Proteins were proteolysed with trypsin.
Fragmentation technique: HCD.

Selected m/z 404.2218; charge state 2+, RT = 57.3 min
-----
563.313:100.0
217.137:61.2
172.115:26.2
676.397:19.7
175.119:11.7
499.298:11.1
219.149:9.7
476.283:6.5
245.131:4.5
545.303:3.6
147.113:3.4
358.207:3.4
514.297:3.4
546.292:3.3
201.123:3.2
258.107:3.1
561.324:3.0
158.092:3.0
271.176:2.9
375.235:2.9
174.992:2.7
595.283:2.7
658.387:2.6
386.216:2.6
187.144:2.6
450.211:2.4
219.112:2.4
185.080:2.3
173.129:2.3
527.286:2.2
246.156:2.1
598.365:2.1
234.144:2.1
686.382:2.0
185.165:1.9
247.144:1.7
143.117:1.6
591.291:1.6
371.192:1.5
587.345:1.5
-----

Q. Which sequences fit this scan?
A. MISTSLR
Match probability: 99%
Next best: none found

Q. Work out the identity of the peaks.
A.
m/z 175.119: y1
m/z 375.235: y3
m/z 476.283: y4
m/z 563.313: y5
m/z 676.397: y6
m/z 245.131: b2
m/z 158.092: y1-17
m/z 271.176: y2-17
m/z 358.207: y3-17
m/z 545.303: y5-18
m/z 546.292: y5-17
m/z 658.387: y6-18
m/z 217.137: a2
m/z 173.129: int. IS-28
m/z 201.123: int. IS

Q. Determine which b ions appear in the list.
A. b2.

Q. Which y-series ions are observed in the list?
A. y1, y3, y4, y5 and y6.

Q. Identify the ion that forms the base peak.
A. m/z 563.313 represents y5, namely the last 5 residues (STSLR), charge 1+.

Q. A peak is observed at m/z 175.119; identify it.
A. The peak at m/z 175.119 is the ion y1, which here means the last residue (R), charge 1+.